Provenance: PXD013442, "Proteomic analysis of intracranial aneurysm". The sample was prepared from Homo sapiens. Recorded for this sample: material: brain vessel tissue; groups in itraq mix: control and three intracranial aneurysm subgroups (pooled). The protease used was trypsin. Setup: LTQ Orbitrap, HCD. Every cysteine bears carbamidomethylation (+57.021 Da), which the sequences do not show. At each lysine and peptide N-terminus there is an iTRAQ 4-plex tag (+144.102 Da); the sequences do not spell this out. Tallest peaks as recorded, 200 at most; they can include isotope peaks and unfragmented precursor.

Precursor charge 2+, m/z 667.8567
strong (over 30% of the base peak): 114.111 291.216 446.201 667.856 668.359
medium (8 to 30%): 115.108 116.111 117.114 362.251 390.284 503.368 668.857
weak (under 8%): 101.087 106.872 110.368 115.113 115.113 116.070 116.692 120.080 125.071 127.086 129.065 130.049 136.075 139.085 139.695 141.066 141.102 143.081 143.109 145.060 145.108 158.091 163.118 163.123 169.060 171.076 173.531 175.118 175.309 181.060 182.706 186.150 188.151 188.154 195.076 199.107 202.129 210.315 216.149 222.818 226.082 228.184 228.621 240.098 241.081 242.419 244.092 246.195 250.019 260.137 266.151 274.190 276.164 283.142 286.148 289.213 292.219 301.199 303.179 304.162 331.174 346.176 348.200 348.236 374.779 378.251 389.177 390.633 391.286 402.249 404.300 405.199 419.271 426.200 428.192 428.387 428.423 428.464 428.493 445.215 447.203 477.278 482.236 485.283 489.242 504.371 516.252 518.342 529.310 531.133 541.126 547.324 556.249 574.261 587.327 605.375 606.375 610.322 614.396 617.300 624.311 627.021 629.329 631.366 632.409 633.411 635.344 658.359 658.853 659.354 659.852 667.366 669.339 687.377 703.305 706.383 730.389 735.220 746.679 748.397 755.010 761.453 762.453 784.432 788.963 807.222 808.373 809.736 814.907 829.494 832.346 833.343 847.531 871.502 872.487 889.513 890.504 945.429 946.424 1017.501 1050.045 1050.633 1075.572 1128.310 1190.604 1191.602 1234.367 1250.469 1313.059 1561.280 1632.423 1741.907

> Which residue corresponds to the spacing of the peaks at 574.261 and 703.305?
Gap: 129.044 | Match: glutamate (E) | Residue mass: 129.043

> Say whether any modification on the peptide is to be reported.
Yes. What should be reported: deamidation on N1.

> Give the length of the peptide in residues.
It has 9 residues.

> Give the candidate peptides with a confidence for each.
N[Deamidated]ADQEELVK
Reliability: 99%

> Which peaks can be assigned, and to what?
114.111 reporter ion; 115.108 reporter ion; 115.113 reporter ion; 115.113 reporter ion; 116.111 reporter ion; 117.114 reporter ion; 244.092 DQ internal; 260.137 b1; 274.190 y1-NH3; 291.216 y1; 292.219 y1 M+1; 303.179 a2; 331.174 b2; 390.284 y2; 391.286 y2 M+1; 428.192 b3-H2O; 446.201 b3; 447.203 b3 M+1; 503.368 y3; 504.371 y3 M+1; 556.249 b4-H2O; 574.261 b4; 614.396 y4-H2O; 632.409 y4; 633.411 y4 M+1; 658.853 parent-H2O^2; 667.856 parent^2; 668.359 parent^2 M+1; 668.857 parent^2 M+2; 703.305 b5; 761.453 y5; 762.453 y5 M+1; 832.346 b6; 833.343 b6 M+1; 871.502 y6-H2O; 872.487 y6-NH3; 889.513 y6; 945.429 b7; 946.424 b7 M+1; 1075.572 y8

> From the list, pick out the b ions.
b1, b2, b3, b4, b5, b6 and b7.

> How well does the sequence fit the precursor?
m/z calculated: 667.8557. Resulting error: +1.5 ppm.